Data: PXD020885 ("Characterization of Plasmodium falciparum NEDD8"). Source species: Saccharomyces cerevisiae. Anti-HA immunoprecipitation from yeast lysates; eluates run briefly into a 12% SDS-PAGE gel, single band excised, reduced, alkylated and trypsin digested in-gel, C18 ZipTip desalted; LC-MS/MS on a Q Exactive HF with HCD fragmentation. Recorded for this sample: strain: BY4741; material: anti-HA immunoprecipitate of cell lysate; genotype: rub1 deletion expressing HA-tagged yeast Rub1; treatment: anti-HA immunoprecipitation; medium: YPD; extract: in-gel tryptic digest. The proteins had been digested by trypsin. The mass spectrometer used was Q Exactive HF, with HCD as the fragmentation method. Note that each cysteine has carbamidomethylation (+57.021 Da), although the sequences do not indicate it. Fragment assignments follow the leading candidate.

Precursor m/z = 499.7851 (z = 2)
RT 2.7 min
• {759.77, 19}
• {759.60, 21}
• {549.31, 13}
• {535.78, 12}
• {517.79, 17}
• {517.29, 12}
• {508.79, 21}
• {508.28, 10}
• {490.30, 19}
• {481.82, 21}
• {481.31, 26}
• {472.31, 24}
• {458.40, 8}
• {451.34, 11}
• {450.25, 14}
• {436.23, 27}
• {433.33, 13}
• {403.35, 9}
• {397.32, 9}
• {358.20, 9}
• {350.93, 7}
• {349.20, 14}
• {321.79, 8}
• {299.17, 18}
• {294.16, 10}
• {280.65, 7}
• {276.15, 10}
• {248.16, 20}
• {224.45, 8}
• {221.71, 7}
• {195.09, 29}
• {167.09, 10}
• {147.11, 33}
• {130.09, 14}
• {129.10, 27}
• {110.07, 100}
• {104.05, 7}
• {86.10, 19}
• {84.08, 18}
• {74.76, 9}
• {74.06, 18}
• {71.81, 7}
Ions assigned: 147.11 (y1 +K); 248.16 (y2 +T); 349.20 (y3 +T); 450.25 (y4 +T); 195.09 (b2 +HG); 294.16 (b3 +V); 436.23 (b5 +AA); 549.31 (b6 +I); 129.10 (y1-H2O); 130.09 (y1-NH3); 276.15 (b3-H2O); 167.09 (a2); 299.17 (int GVAA); 74.06 (T immonium); 84.08 (K-NH3 immonium); 86.10 (L/I immonium); 110.07 (H immonium)
Likeliest peptide: HGVAAITTTK, probability 0.99
PTMs: none | Molecular formula: C43H75N13O14 | Precursor error: +0.0 ppm | Intensity explained: 55% | Bond coverage: 7 of 9 | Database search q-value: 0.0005 | Protein's organism: Saccharomyces cerevisiae